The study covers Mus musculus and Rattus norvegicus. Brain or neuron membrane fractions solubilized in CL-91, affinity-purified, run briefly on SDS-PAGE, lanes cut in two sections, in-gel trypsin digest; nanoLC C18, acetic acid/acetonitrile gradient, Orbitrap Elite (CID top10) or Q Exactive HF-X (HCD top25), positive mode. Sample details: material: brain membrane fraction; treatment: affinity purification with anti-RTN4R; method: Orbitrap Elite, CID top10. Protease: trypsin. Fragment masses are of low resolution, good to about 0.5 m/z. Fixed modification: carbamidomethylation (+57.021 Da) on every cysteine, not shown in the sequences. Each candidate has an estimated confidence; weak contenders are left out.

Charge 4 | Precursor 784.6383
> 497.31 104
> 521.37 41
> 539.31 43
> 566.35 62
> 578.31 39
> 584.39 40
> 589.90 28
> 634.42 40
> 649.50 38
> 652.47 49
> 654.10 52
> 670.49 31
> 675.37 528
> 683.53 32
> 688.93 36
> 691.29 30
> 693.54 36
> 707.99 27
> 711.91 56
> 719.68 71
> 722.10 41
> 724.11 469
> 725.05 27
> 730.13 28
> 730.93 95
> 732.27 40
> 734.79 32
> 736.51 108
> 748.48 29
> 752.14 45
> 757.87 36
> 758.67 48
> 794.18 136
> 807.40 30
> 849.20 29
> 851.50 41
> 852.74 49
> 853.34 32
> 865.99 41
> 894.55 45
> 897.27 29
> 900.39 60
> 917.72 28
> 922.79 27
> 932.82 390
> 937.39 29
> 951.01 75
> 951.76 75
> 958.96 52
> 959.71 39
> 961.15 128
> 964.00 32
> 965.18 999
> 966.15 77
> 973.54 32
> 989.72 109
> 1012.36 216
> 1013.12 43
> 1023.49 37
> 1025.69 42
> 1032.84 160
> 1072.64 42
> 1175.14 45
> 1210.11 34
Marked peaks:
578.31	y(6)
807.40	y(9) +ASA
1023.49	y(11) +ES
497.31	y(15)^3
794.18	y(16)^2 +P
951.01	y(19)^2 +GEQ
1032.84	y(20)^2 +Y
1210.11	y(24)^2
932.82	y(28)^3
965.18	y(29)^3 +P
973.54	b(10)
1072.64	b(11) +V
736.51	y(8) or y(15)-18^2
Proposed peptide: [+27.9949]-SQPPAAHAGQVYGEQPPKKLESASASASEGK, moderate, 65%; or S[+27.9949]QPPAAHAGQVYGEQPPKKLESASASASEGK, very weak, 5%; or another sequence or form, very weak, 30%